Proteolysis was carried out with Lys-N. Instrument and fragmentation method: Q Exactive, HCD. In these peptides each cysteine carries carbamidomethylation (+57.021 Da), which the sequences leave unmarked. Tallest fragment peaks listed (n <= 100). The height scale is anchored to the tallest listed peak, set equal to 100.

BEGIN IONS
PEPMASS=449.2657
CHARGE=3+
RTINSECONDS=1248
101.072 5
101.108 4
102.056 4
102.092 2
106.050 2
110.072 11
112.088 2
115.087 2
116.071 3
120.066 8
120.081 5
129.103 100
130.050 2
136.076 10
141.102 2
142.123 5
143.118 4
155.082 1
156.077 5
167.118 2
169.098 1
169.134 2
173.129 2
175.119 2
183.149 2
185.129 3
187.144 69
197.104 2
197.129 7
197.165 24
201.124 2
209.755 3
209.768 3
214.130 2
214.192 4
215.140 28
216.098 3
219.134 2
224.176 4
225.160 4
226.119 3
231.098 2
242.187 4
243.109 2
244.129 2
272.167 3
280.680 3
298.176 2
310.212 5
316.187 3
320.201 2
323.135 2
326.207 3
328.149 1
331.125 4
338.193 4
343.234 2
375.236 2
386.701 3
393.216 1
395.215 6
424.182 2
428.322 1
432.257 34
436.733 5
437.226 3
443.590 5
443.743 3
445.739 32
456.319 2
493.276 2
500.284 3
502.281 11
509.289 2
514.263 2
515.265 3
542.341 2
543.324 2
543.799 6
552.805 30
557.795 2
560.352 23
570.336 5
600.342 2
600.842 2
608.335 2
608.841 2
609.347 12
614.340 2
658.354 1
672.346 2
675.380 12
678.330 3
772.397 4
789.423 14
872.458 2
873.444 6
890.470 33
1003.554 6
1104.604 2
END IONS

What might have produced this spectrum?
KITITNDKGRLS (very high)

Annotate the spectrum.
y1 (106.050) | y2 (219.134) | y3 (375.236) | y4 (432.257) | y5 (560.352) | y5^2 (280.680) | y6 (675.380) | y6^2 (338.193) | y7 (789.423) | y7^2 (395.215) | y8 (890.470) | y8^2 (445.739) | y9 (1003.554) | y9^2 (502.281) | y10 (1104.604) | y10^2 (552.805) | y11^2 (609.347) | b2 (242.187) | b3 (343.234) | b4 (456.319) | y2-H2O (201.124) | y5-H2O (542.341) | y5-NH3 (543.324) | y5-NH3^2 (272.167) | y6-NH3 (658.354) | y7-NH3 (772.397) | y7-NH3^2 (386.701) | y8-H2O (872.458) | y8-NH3 (873.444) | y8-H2O^2 (436.733) | y8-NH3^2 (437.226) | y9-H2O^2 (493.276) | y10-H2O^2 (543.799) | y11-H2O^2 (600.342) | b2-H2O (224.176) | b2-NH3 (225.160) | b3-NH3 (326.207) | a1 (101.108) | a2 (214.192) | a4 (428.322) | prec-NH3^3 (443.590) | internal IT-CO (187.144) | internal IT-H2O (197.129) | internal GR (214.130) | internal IT (215.140) | internal TN (216.098) | internal DK (244.129) | internal TIT-H2O (298.176) | internal TIT (316.187) | internal TND (331.125) | immonium R-NH3 (112.088) | y11-H2O^2 isotope (600.842)

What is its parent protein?
Secreted protein (A0A1I8I9J3), residues 936 to 947 (not unique: other genes encoding it, 15).

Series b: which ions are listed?
b2, b3 and b4.

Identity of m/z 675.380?
Assignment for m/z 675.380: y6, i.e. the last 6 residues (DKGRLS), charge 1+.